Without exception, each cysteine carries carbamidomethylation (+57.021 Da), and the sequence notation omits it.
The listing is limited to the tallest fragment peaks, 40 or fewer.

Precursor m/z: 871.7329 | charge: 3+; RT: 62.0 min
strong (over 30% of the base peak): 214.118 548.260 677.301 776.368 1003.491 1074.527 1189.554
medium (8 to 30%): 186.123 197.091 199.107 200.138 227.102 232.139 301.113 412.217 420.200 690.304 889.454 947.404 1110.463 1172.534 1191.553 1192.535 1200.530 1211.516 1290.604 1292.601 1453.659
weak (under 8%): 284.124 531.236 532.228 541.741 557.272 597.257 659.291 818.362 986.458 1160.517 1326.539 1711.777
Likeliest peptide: VNPEGKYDQEYTN[+0.9840]ANIVEQGMGR (confidence 99%)
Modifications: deamidation on N13
Formula: C110H169N31O41S
Calculated mass: 2612.1813 Da
Precursor error: -1.7 ppm
Intensity explained: 84%
Backbone bonds with an ion: 12 of 22
Protein: Putative monohem cytochrome c (NITMOv2_3641, A0A0K2GGE8)
Residues: 200-222
Stretches of unproven order: V1-N2, P3-E10, G20-M21, G22-R23
Peak annotations: 232.139 -> y2 +GR, 420.200 -> y4 +GM, 548.260 -> y5 +Q, 677.301 -> y6 +E, 776.368 -> y7 +V, 889.454 -> y8 +I, 1003.491 -> y9 +N, 1074.527 -> y10 +A, 1189.554 -> y11 +N[+0.9840], 1290.604 -> y12 +T, 1453.659 -> y13 +Y, 1200.530 -> y21++, 214.118 -> b2 +VN, 1160.517 -> b10, 531.236 -> y5-NH3, 659.291 -> y6-H2O, 986.458 -> y9-NH3, 1172.534 -> y11-NH3, 197.091 -> b2-NH3, 1211.516 -> b22-NH3++, 186.123 -> a2, 199.107 -> int. PE-CO, 227.102 -> int. PE, 284.124 -> int. PEG, 301.113 -> int. N[+0.9840]AN, 412.217 -> int. PEGK, 690.304 -> int. PEGKYD

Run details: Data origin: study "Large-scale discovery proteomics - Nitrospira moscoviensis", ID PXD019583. Species of origin: Nitrospira moscoviensis. Sample details: run type: fraction series; strain: M-1; genome: NZ_CP011801.1; material: cells; medium: NOB mineral salts medium with nitrite; setting: membrane bioreactor, steady state; extract: soluble protein fraction, high pH reversed-phase fractionated; fraction: high pH fraction 3. Proteolysis: trypsin. Instrument of acquisition: Q Exactive.